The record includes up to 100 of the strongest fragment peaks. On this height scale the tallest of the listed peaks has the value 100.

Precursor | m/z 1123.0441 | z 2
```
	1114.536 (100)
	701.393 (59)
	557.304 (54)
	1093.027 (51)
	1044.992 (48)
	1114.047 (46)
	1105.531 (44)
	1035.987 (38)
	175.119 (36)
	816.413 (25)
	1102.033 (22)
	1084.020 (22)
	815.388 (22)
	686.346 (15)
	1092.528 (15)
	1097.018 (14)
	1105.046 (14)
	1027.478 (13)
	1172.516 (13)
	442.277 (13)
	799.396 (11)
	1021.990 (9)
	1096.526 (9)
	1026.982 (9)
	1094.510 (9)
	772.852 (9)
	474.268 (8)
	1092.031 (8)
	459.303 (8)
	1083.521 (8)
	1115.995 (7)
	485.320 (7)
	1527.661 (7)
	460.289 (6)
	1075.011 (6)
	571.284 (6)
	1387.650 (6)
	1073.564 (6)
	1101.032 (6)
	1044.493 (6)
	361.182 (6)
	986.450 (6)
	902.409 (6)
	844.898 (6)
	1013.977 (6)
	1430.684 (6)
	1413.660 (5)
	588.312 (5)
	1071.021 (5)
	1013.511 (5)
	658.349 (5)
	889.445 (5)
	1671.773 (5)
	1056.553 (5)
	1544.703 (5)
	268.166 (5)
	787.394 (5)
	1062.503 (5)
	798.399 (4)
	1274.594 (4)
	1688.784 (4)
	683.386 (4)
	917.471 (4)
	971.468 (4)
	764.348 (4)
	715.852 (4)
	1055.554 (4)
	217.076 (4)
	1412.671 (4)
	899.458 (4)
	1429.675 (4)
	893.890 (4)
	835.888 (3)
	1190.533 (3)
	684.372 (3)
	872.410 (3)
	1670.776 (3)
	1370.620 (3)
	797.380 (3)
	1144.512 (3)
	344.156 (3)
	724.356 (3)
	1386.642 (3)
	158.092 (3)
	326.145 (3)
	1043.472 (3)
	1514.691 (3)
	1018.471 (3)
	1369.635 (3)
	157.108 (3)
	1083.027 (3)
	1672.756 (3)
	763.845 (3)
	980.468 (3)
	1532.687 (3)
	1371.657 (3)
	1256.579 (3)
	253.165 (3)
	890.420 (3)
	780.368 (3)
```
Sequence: ATLRDEEGNGETRDINLGER
Conf.: 99%
Next best: n/a
Mods: none | Intensity explained: 60% | Observed mass: 2244.074 Da | Residues whose order the peaks leave open: A1-L3, T12-R13
Peaks accounted for: 175.119 = y1 | 361.182 = y3 | 474.268 = y4 | 588.312 = y5 | 701.393 = y6 | 816.413 = y7 | 1073.564 = y9 | 1430.684 = y13 | 715.852 = y13²⁺ | 780.368 = y14²⁺ | 1688.784 = y15 | 844.898 = y15²⁺ | 902.409 = y16²⁺ | 980.468 = y17²⁺ | 442.277 = b4 | 557.304 = b5 | 686.346 = b6 | 815.388 = b7 | 872.410 = b8 | 986.450 = b9 | 1043.472 = b10 | 1172.516 = b11 | 1429.675 = b13 | 1544.703 = b14 | 772.852 = b14²⁺ | 971.468 = b18²⁺ | 1035.987 = b19²⁺ | 157.108 = y1-H2O | 158.092 = y1-NH3 | 344.156 = y3-NH3 | 571.284 = y5-NH3 | 683.386 = y6-H2O | 684.372 = y6-NH3 | 799.396 = y7-NH3 | 1055.554 = y9-H2O | 1056.553 = y9-NH3 | 1412.671 = y13-H2O | 1413.660 = y13-NH3 | 1670.776 = y15-H2O | 1671.773 = y15-NH3 | 835.888 = y15-H2O²⁺ | 893.890 = y16-NH3²⁺ | 268.166 = b3-H2O | 797.380 = b7-H2O | 1527.661 = b14-NH3 | 763.845 = b14-H2O²⁺ | 1026.982 = b19-H2O²⁺ | 1027.478 = b19-NH3²⁺ | 658.349 = a6 | 787.394 = a7 | 1114.047 = p-H2O²⁺ | 1114.536 = p-NH3²⁺ | 764.348 = b14-H2O²⁺ M+1

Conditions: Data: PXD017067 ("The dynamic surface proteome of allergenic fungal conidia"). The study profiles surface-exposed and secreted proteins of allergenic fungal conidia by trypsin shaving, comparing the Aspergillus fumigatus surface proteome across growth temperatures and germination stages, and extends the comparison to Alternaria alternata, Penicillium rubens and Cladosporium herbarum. Sample details: organism: Alternaria alternata; material: resting conidia. The enzyme used for digestion was trypsin. Tandem mass spectra were obtained on Q Exactive.